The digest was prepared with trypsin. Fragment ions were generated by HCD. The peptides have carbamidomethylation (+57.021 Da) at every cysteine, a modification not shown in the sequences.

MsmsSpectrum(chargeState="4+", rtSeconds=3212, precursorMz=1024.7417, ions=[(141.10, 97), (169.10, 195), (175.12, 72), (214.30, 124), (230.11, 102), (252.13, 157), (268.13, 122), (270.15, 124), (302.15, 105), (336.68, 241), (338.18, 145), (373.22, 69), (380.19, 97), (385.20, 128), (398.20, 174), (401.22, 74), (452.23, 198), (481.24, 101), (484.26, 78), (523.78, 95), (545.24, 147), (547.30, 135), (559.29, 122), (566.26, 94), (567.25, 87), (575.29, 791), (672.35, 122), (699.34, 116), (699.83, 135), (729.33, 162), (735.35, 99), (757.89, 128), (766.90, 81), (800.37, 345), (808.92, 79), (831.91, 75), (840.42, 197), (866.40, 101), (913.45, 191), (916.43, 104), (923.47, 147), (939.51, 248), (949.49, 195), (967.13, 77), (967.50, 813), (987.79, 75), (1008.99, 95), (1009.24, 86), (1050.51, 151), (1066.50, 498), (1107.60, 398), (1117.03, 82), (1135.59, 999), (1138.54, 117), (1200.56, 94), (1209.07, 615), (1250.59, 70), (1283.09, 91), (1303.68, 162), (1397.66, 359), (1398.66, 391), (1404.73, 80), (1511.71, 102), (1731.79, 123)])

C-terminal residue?
Arginine (R).

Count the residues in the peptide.
It contains 37 residues.

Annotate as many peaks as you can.
175.12 [y1] | 338.18 [y2] | 452.23 [y3] | 729.33 [y5] | 800.37 [y6] | 913.45 [y7] | 1050.51 [y8] | 1397.66 [y11] | 699.34 [y11++] | 1511.71 [y12] | 1731.79 [y14] | 866.40 [y14++] | 1066.50 [y18++] | 1117.03 [y19++] | 1209.07 [y21++] | 987.79 [y26+++] | 575.29 [b5] | 672.35 [b6] | 336.68 [b6++] | 385.20 [b7++] | 967.50 [b9] | 484.26 [b9++] | 1135.59 [b11] | 1303.68 [b13] | 1404.73 [b14] | 766.90 [b15++] | 840.42 [b16++] | 1200.56 [y21-NH3++] | 949.49 [b9-H2O] | 523.78 [b10-H2O++] | 559.29 [b11-H2O++] | 757.89 [b15-H2O++] | 547.30 [a5] | 939.51 [a9] | 1107.60 [a11] | 141.10 [int AP-CO] | 169.10 [int AP] | 230.11 [int TQ] | 252.13 [int TPA-H2O] | 270.15 [int TPA] | 302.15 [int PGF] | 398.20 [int PATQ] | 401.22 [int PGFV] | 545.24 [int PATQM[Oxidation]] | 699.83 [y11++ isotope] | 1398.66 [y11 isotope]

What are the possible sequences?
1) RPSYAPPPTPAPATQM[Oxidation]PSTPGFVGYNPYSHLAYNNYR | secure

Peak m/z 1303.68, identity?
mz=1303.68; ion=b13; description=the first 13 residues (RPSYAPPPTPAPA), charge 1+

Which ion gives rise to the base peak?
The annotation at m/z 1135.59 is b11, which stands for the first 11 residues (RPSYAPPPTPA), charge 1+.

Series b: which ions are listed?
b5, b6, b7, b9, b11, b13, b14, b15 and b16.

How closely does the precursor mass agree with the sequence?
Calculated m/z: 1024.7416; error: +0.1 ppm.